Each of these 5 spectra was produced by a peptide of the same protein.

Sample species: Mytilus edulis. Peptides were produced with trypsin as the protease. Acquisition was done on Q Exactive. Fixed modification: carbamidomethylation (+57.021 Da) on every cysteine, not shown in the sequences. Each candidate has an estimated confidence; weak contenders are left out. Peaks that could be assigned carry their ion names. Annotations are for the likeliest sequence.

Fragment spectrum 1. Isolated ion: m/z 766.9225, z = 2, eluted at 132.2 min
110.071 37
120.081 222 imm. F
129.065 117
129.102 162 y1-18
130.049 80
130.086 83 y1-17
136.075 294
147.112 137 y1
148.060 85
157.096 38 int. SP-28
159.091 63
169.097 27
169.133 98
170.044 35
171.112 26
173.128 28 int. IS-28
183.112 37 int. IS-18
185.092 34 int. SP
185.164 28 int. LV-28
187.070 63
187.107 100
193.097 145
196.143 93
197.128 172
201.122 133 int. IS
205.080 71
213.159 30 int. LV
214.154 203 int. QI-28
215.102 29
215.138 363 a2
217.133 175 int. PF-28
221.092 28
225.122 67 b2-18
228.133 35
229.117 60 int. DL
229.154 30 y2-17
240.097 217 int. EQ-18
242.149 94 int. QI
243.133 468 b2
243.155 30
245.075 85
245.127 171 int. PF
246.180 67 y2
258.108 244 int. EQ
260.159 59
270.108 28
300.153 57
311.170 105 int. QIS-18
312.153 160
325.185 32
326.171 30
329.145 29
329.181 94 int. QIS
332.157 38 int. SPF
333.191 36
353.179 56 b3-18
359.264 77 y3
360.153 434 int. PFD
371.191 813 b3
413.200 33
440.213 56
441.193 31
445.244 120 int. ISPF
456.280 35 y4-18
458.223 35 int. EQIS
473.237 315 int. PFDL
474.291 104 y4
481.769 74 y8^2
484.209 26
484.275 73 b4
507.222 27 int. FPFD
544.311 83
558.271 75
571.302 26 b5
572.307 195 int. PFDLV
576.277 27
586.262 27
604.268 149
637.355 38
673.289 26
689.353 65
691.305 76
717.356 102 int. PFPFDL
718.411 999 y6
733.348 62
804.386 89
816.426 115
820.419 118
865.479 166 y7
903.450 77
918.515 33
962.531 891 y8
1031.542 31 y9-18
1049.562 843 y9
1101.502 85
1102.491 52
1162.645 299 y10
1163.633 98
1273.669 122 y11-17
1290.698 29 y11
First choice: IEQISPFPFDLVK - 99%

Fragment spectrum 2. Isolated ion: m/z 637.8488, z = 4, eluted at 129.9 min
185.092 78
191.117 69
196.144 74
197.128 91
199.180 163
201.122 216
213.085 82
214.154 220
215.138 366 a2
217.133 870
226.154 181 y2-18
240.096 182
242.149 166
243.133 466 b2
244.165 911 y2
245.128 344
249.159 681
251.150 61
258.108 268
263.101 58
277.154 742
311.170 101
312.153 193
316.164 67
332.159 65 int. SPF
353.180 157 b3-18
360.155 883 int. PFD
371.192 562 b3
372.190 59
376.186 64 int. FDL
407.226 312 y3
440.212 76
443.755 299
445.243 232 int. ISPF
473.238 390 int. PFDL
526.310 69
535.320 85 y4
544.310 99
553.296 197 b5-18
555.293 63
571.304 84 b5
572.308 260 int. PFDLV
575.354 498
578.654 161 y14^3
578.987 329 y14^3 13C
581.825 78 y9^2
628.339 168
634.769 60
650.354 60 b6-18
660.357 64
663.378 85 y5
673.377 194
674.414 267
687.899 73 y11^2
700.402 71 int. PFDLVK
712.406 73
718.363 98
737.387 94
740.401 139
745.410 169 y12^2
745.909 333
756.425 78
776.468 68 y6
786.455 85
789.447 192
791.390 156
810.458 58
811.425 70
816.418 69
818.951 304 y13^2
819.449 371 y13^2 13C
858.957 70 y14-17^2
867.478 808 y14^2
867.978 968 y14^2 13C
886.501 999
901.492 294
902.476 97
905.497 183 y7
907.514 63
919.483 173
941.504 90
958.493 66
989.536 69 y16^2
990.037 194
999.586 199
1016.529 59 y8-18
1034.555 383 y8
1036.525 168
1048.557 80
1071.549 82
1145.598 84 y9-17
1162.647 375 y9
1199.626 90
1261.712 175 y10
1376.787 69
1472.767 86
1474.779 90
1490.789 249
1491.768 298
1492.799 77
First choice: IEQISPFPFDLVKEEIQKYPK - 99%

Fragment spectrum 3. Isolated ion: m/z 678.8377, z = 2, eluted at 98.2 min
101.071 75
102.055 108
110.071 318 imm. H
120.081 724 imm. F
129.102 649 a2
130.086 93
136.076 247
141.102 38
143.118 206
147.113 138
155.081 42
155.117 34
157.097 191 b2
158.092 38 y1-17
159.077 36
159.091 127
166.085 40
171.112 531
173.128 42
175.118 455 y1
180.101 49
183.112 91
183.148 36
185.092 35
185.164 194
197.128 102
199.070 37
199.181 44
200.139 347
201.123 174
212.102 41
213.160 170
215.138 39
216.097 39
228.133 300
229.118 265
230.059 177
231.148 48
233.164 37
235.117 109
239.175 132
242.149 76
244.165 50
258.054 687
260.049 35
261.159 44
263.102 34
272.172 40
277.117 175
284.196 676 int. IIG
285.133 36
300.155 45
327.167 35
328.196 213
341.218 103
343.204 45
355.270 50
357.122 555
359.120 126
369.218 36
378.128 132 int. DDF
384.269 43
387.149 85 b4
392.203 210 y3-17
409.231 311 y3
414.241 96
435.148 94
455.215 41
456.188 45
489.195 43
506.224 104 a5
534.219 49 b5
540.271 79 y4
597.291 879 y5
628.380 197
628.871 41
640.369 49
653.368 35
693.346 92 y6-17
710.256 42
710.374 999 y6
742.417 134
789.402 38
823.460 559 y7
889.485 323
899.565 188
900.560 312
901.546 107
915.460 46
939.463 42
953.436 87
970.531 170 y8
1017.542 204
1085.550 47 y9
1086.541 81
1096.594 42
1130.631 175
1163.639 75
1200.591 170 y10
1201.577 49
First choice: GVDDFIIGMPHR - 99%

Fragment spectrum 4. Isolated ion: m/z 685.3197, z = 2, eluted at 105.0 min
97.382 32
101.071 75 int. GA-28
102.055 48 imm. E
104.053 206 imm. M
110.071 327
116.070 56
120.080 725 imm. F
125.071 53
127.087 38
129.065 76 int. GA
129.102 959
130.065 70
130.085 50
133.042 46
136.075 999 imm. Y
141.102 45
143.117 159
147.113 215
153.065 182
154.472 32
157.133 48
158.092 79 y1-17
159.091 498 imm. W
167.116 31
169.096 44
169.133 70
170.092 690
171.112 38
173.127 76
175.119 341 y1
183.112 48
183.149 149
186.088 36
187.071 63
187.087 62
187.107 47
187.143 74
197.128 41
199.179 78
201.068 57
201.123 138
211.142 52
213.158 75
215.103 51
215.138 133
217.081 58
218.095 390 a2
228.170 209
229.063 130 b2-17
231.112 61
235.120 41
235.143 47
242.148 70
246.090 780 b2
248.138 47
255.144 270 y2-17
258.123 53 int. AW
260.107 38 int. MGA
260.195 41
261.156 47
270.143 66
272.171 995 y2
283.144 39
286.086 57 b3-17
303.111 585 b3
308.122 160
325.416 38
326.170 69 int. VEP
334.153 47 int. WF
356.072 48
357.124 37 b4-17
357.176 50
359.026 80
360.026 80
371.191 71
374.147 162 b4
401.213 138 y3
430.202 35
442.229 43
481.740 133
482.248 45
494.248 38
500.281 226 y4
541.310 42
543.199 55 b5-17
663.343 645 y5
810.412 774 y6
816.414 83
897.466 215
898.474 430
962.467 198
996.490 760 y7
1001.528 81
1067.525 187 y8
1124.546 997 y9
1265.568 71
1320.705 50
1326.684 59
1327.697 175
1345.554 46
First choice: NMGAWFYVEPR - 99%

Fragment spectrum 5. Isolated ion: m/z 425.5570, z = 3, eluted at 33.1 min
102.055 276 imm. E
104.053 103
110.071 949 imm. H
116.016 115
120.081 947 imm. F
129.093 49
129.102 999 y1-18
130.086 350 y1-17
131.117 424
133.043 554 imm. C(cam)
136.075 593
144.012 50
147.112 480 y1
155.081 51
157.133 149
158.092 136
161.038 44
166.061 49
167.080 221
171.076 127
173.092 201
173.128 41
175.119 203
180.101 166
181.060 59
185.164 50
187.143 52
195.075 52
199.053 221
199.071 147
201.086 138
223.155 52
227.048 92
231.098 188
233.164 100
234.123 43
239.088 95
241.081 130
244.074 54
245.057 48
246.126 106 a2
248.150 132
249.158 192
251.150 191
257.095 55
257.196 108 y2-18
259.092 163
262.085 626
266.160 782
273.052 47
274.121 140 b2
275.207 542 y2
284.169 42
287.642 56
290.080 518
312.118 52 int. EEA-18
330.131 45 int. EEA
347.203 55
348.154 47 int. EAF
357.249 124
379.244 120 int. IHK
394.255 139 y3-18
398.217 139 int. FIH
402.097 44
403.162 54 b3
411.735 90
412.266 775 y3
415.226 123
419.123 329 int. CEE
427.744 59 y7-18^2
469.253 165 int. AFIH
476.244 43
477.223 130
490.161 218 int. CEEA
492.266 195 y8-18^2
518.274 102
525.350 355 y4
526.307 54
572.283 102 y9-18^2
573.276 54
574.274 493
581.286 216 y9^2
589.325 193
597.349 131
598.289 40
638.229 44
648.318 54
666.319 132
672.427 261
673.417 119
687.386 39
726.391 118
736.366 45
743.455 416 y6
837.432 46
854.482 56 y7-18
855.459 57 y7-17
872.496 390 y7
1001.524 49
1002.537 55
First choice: ICEEAFIHKK - 99%

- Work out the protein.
  oxoglutarate dehydrogenase (succinyl-transferring) (MEDL_47223, A0A8S3TLU8).

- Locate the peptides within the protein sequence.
  GVDDFIIGMPHR (55-66), ICEEAFIHKK (319-328), IEQISPFPFDLVK (682-694), IEQISPFPFDLVKEEIQKYPK (682-702), NMGAWFYVEPR (714-724).

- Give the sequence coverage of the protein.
  Together they cover 54 out of 774 residues (7%).